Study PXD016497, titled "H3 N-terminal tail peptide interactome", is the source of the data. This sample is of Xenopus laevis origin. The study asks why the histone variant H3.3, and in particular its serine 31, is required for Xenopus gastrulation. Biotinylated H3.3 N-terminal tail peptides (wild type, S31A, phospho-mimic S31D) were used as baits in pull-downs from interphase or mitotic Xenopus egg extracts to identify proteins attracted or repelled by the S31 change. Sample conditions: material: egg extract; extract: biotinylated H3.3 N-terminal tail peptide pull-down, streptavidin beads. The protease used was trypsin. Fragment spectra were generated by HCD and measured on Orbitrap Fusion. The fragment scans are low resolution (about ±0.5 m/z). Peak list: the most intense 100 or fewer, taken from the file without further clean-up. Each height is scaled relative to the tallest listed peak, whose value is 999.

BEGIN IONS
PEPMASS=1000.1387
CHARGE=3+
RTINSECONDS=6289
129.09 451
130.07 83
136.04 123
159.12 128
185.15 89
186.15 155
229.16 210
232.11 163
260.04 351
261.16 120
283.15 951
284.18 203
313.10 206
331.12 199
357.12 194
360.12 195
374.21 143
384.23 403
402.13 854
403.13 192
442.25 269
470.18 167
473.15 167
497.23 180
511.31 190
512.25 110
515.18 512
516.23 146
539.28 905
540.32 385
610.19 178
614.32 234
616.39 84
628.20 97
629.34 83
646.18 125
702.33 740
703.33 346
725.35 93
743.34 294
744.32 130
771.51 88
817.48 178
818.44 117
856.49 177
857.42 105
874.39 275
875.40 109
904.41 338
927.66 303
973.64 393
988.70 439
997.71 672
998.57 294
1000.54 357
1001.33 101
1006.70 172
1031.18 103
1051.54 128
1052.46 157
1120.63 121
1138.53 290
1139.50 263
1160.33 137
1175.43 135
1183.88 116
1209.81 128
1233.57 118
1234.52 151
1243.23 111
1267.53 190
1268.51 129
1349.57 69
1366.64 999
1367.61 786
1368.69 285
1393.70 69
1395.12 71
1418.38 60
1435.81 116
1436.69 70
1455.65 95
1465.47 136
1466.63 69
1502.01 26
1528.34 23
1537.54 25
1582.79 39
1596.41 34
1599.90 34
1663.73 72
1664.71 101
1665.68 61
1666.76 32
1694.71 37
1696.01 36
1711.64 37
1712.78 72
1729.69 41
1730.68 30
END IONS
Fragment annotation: y2+ at 232.11, y4+ at 442.25, y5+ at 539.28, y6+ at 702.33, y7+ at 817.48, y8+ at 904.41, y9+ at 1051.54, y10+ at 1138.53, y11+ at 1267.53, y12+ at 1366.64, y18++ at 1006.70, b3+ at 260.04, b4+ at 331.12, b5+ at 402.13, b6+ at 515.18, b7+ at 614.32, b8+ at 743.34, b9+ at 874.39, y12-NH3+ at 1349.57, y22-H2O++ at 1233.57, b4-H2O+ at 313.10, b6-H2O+ at 497.23, b8-H2O+ at 725.35, immonium Y at 136.04, b5+ isotope at 403.13, b6+ isotope at 516.23, y5+ isotope at 540.32, y6+ isotope at 703.33, b8+ isotope at 744.32, y7+ isotope at 818.44, b9+ isotope at 875.40, y11+ isotope at 1268.51, y12+ isotope at 1367.61
Candidate: SGDAAIVEMIP(ox)GKPM(ox)CVESFSDYPPLGR
Confidence in the match: 65%
Lower-ranked matches: SGDAAIVEM(ox)IPGKPM(ox)CVESFSDYPPLGR - 20%; SGDAAIVEMIPGKP(ox)M(ox)CVESFSDYPPLGR - 10%
Taxon: Xenopus laevis
Neutral mass: 2997.394 Da